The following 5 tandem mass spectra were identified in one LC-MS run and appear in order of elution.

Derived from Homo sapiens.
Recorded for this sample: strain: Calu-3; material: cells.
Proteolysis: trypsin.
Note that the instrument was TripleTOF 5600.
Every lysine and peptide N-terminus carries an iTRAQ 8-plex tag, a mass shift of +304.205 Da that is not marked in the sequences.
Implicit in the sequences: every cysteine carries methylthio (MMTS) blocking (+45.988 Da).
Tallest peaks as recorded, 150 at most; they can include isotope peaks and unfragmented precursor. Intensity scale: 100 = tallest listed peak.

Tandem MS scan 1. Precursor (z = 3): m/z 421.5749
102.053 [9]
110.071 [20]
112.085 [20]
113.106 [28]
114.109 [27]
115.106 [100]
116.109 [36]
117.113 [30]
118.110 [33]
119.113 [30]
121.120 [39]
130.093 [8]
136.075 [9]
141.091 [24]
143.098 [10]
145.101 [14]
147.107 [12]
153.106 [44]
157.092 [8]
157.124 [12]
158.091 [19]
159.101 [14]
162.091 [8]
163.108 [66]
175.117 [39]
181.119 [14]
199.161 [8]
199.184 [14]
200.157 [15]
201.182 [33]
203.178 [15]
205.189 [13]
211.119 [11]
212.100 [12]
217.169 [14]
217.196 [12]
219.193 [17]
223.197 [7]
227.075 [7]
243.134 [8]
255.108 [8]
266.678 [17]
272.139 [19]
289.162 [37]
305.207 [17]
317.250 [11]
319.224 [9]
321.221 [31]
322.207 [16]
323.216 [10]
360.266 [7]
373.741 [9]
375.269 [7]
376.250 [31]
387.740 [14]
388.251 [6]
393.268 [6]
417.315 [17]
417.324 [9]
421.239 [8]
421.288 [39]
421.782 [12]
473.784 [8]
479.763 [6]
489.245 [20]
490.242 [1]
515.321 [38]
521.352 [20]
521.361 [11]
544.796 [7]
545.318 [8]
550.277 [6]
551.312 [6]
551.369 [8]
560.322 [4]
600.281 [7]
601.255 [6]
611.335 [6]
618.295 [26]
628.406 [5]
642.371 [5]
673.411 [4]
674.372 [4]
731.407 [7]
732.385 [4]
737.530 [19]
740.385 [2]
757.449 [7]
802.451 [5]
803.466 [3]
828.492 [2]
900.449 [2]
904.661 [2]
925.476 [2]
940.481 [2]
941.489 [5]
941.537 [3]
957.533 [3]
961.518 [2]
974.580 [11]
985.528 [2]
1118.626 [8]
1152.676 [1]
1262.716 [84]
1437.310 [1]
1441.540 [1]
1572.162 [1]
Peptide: ARIEAENR (confidence 99%)
Modified residues: only the fixed ones | Monoisotopic mass: 1261.7046 Da | Explained intensity: 41% | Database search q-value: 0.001 | Protein's organism: Homo sapiens
Assignments: 102.053 [immonium E] | 112.085 [immonium R-NH3] | 113.106 [tag reporter] | 114.109 [tag reporter] | 115.106 [tag reporter] | 116.109 [tag reporter] | 117.113 [tag reporter] | 118.110 [tag reporter] | 119.113 [tag reporter] | 121.120 [tag reporter] | 158.091 [y1-NH3] | 175.117 [y1] | 266.678 [b2(2+)] | 272.139 [y2-NH3] | 289.162 [y2] | 323.216 [b3(2+)] | 376.250 [b1] | 387.740 [b4(2+)] | 489.245 [y4] | 515.321 [b2-NH3] | 544.796 [b7(2+)] | 600.281 [y5-H2O] | 601.255 [y5-NH3] | 618.295 [y5] | 628.406 [b3-NH3] | 757.449 [b4-NH3] | 828.492 [b5-NH3] | 957.533 [b6-NH3]

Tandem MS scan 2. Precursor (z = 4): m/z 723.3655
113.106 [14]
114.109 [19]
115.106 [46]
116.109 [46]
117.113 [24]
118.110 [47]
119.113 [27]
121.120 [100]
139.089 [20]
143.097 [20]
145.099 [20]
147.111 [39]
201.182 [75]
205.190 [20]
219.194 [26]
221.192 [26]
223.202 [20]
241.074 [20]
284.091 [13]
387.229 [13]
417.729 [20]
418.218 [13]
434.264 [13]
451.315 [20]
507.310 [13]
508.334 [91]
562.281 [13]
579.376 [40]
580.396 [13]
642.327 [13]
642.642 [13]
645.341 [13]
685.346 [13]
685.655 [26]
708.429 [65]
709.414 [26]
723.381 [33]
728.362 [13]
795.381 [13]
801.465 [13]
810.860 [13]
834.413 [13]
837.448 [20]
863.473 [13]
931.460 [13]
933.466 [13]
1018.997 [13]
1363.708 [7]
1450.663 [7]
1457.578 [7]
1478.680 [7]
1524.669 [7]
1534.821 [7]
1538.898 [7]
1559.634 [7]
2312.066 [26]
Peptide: EREDGKEDEGGNEEEAGK (confidence 90%)
Modified residues: only the fixed ones | Monoisotopic mass: 2889.4356 Da | Explained intensity: 51% | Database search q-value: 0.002 | Protein's organism: Homo sapiens
Assignments: 113.106 [tag reporter] | 114.109 [tag reporter] | 115.106 [tag reporter] | 116.109 [tag reporter] | 117.113 [tag reporter] | 118.110 [tag reporter] | 119.113 [tag reporter] | 121.120 [tag reporter] | 434.264 [b1] | 451.315 [y1] | 508.334 [y2] | 579.376 [y3] | 642.327 [b12(3+)] | 685.346 [b13(3+)] | 708.429 [y4] | 728.362 [b14(3+)] | 834.413 [b4] | 837.448 [y5] | 1018.997 [b13-NH3(2+)] | 2312.066 [b15]

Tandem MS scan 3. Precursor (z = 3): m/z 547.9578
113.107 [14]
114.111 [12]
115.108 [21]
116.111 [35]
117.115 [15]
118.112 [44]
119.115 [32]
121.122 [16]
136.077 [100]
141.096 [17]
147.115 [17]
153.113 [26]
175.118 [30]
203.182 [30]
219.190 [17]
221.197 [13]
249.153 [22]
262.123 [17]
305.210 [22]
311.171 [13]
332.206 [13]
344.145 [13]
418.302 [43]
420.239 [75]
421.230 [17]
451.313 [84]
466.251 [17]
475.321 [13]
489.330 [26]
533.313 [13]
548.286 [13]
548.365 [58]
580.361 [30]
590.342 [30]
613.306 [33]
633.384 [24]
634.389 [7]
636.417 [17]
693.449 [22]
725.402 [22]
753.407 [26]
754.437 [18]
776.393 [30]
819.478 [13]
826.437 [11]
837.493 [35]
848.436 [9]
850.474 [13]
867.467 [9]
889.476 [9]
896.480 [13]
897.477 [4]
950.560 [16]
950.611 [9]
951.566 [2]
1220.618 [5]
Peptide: DLGYIYFYQR (confidence 98%)
Modified residues: only the fixed ones | Monoisotopic mass: 1640.8505 Da | Explained intensity: 40% | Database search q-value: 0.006 | Protein's organism: Homo sapiens
Assignments: 113.107 [tag reporter] | 114.111 [tag reporter] | 115.108 [tag reporter] | 116.111 [tag reporter] | 117.115 [tag reporter] | 118.112 [tag reporter] | 119.115 [tag reporter] | 121.122 [tag reporter] | 136.077 [immonium Y] | 175.118 [y1] | 305.210 [cleaved tag] | 420.239 [b1] | 533.313 [b2] | 590.342 [b3] | 613.306 [y4] | 753.407 [b4]

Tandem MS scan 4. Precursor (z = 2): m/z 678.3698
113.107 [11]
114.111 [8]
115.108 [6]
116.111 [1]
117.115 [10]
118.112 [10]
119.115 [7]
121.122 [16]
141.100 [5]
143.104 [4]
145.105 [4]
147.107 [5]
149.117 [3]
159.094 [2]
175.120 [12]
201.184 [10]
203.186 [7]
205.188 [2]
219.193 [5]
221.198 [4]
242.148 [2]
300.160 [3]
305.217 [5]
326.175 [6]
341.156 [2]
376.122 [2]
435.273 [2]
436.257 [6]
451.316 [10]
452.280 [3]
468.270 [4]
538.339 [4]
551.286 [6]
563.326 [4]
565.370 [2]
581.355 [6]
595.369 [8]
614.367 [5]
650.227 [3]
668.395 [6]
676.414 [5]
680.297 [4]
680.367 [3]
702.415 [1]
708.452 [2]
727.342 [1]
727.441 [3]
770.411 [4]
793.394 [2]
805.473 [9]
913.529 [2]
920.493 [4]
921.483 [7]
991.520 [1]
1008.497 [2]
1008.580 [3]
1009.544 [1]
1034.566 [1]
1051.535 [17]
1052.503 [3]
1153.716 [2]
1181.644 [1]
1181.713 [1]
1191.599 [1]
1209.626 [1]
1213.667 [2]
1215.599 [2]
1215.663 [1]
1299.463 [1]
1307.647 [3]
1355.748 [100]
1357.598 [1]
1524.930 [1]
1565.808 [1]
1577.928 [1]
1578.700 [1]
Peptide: MDELQLFR (confidence 90%)
Modified residues: only the fixed ones | Monoisotopic mass: 1354.7222 Da | Explained intensity: 56% | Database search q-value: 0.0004 | Protein's organism: Homo sapiens
Assignments: 113.107 [tag reporter] | 114.111 [tag reporter] | 115.108 [tag reporter] | 116.111 [tag reporter] | 117.115 [tag reporter] | 118.112 [tag reporter] | 119.115 [tag reporter] | 121.122 [tag reporter] | 175.120 [y1] | 305.217 [cleaved tag] | 435.273 [y3] | 436.257 [b1] | 551.286 [b2] | 563.326 [y4] | 676.414 [y5] | 793.394 [b4] | 805.473 [y6] | 920.493 [y7] | 921.483 [b5] | 1034.566 [b6] | 1181.644 [b7] | 1355.748 [precursor]

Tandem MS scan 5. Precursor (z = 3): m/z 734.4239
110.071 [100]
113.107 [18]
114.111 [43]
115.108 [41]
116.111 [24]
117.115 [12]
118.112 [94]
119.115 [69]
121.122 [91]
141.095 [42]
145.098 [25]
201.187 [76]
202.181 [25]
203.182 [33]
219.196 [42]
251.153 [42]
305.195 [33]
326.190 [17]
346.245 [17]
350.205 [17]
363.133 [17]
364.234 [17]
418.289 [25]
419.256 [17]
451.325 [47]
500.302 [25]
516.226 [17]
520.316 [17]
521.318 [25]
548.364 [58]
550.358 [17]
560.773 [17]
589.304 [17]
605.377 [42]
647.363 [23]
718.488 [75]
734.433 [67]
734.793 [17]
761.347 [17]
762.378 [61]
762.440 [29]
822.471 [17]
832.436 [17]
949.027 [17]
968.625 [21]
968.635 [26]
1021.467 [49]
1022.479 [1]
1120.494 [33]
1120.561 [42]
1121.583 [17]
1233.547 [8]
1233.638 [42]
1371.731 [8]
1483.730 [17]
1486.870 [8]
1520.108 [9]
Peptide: NEVDMQVLHLLGPK (confidence 99%)
Modified residues: only the fixed ones | Monoisotopic mass: 2200.2499 Da | Explained intensity: 45% | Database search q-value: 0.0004 | Protein's organism: Homo sapiens
Assignments: 110.071 [immonium H] | 113.107 [tag reporter] | 114.111 [tag reporter] | 115.108 [tag reporter] | 116.111 [tag reporter] | 117.115 [tag reporter] | 118.112 [tag reporter] | 119.115 [tag reporter] | 121.122 [tag reporter] | 364.234 [int LHL] | 419.256 [b1] | 451.325 [y1] | 548.364 [y2] | 647.363 [b3] | 718.488 [y4] | 968.625 [y6] | 1120.561 [b7] | 1233.638 [b8]